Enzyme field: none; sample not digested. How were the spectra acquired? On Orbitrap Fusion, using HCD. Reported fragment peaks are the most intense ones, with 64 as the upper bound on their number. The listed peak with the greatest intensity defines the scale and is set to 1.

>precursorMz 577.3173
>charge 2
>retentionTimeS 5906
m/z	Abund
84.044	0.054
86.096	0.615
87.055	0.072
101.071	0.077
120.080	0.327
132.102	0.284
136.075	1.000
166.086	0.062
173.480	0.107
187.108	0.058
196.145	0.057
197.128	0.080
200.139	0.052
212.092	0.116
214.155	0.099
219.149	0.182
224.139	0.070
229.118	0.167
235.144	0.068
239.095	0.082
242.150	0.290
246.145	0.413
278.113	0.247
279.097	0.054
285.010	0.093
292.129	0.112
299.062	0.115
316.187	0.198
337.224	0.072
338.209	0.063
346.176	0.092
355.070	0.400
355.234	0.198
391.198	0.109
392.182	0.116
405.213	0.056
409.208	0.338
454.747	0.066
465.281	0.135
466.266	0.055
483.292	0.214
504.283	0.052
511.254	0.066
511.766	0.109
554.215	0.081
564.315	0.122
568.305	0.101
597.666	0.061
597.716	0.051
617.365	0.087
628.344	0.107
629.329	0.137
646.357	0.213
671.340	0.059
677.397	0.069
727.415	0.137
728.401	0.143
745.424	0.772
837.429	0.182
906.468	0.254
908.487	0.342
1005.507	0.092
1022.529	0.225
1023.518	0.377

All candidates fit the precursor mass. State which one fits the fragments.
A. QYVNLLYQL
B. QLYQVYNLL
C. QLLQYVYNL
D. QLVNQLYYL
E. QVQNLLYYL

C

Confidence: confident
Fragment assignments:
84.044	immonium Q-NH3
86.096	immonium L/I
87.055	immonium N
101.071	a1
132.102	y1
136.075	immonium Y
214.155	a2
224.139	b2-H2O
229.118	y2-NH3
242.150	b2
246.145	y2
278.113	internal YN
292.129	internal QY
337.224	b3-H2O
338.209	b3-NH3
355.234	b3
391.198	y3-H2O
392.182	y3-NH3
405.213	internal LQY
409.208	y3
465.281	b4-H2O
466.266	b4-NH3
483.292	b4
504.283	internal LQYV
568.305	p-H2O²⁺
628.344	b5-H2O
629.329	b5-NH3
646.357	b5
671.340	y5
727.415	b6-H2O
728.401	b6-NH3
745.424	b6
908.487	b7
1005.507	b8-NH3
1022.529	b8